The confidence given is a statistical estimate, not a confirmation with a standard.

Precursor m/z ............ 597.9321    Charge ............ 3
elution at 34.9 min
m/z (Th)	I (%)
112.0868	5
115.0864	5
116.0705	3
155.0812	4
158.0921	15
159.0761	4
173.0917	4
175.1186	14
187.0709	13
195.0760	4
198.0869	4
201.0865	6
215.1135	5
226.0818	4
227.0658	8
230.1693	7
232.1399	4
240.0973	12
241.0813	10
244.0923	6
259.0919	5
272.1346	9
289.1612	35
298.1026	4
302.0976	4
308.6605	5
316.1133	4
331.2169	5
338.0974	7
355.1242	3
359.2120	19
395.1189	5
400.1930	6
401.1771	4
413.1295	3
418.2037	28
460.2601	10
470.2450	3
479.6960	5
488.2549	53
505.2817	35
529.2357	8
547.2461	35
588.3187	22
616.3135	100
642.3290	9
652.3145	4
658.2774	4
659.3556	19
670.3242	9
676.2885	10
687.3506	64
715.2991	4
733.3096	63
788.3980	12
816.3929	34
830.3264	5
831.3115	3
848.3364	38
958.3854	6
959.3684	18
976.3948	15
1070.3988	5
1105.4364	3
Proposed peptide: [TMT6plex]-EEQAEQDGEEEGGR
Confidence: very strong
Other possibilities: n/a
PTMs: a TMT 6/10/11-plex tag on the N-terminus | Formula: C67[13C]4H111N20[15N]O33 | Bonds covered: 13 of 13 | Order not fixed by the main ion series: none
Peak annotations: 112.0868 immonium R-NH3, 158.0921 y1-NH3, 159.0761 internal GE-CO, 173.0917 internal AE-CO, 175.1186 y1, 187.0709 internal GE, 201.0865 internal AE, 215.1135 y2-NH3, 230.1693 whole tag, 232.1399 y2, 241.0813 internal EE-H2O, 244.0923 internal QD, 259.0919 internal EE, 272.1346 y3-NH3, 289.1612 y3, 298.1026 internal GEE-H2O, 302.0976 internal DGE, 316.1133 internal GEE, 331.2169 a1, 359.2120 b1, 400.1930 y4-H2O, 401.1771 y4-NH3, 418.2037 y4, 460.2601 a2, 470.2450 b2-H2O, 479.6960 y9-H2O++, 488.2549 b2, 529.2357 y5-H2O, 547.2461 y5, 588.3187 a3, 616.3135 b3, 658.2774 y6-H2O, 659.3556 a4, 670.3242 b4-NH3, 676.2885 y6, 687.3506 b4, 715.2991 y7-H2O, 733.3096 y7, 788.3980 a5, 816.3929 b5, 830.3264 y8-H2O, 831.3115 y8-NH3, 848.3364 y8, 958.3854 y9-H2O, 959.3684 y9-NH3, 976.3948 y9, 1105.4364 y10

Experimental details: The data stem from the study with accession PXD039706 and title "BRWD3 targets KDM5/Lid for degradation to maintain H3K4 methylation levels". The sample was sourced from Drosophila melanogaster. The sample was digested using trypsin. Setup: Orbitrap Fusion, HCD.